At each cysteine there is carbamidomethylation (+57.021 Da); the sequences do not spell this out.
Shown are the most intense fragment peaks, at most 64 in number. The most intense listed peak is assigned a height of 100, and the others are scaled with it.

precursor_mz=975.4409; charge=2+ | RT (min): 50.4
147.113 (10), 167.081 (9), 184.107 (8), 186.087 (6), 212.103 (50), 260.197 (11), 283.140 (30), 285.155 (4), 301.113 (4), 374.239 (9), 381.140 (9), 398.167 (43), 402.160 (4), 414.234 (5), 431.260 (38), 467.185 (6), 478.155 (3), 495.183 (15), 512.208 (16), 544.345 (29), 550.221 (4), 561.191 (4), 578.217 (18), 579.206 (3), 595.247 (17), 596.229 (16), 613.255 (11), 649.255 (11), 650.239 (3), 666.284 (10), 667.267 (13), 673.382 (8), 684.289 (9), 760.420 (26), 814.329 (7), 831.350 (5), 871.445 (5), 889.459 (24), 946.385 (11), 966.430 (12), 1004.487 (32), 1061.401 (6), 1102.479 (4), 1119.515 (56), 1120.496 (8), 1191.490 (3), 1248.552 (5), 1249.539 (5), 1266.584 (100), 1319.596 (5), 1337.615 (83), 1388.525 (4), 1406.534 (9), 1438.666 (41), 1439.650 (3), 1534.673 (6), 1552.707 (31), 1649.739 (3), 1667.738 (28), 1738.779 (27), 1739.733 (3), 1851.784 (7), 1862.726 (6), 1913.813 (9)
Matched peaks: 147.113 -> y1 +K; 260.197 -> y2 +L; 374.239 -> y3 +N; 431.260 -> y4 +G; 544.345 -> y5 +L; 673.382 -> y6 +E; 760.420 -> y7 +S; 889.459 -> y8 +E; 1004.487 -> y9 +D; 1119.515 -> y10 +D; 1266.584 -> y11 +F; 1337.615 -> y12 +A; 1438.666 -> y13 +T; 1552.707 -> y14 +N; 1667.738 -> y15 +D; 1738.779 -> y16 +A; 212.103 -> b2 +PN; 283.140 -> b3 +A; 398.167 -> b4 +D; 512.208 -> b5 +N; 613.255 -> b6 +T; 684.289 -> b7 +A; 946.385 -> b9 +FD; 1406.534 -> b13; 414.234 -> y4-NH3; 871.445 -> y8-H2O; 1102.479 -> y10-NH3; 1319.596 -> y12-H2O; 1649.739 -> y15-H2O; 381.140 -> b4-NH3; 495.183 -> b5-NH3; 595.247 -> b6-H2O; 596.229 -> b6-NH3; 666.284 -> b7-H2O; 667.267 -> b7-NH3; 814.329 -> b8-NH3; 1388.525 -> b13-H2O; 184.107 -> a2; 966.430 -> parent-H2O^2; 186.087 -> NA internal; 285.155 -> LGN internal; 301.113 -> NAD internal; 402.160 -> ADNT internal
ID: PNADNTAFDDESELGNLK
Match probability: 0.99
Modifications: none; Elemental formula: C81H124N22O34; Precursor neutral mass: 1948.867 Da

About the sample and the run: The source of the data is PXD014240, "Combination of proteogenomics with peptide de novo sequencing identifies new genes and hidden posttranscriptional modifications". The sample analysed here came from Sordaria macrospora. Recorded for this sample: strain: R19027 (wild type); genotype: wild type; genome: PRJNA391581; material: mycelium; time: 7 days; medium: BMM liquid medium; method: trypsin digestion, pH 8. Digest: trypsin.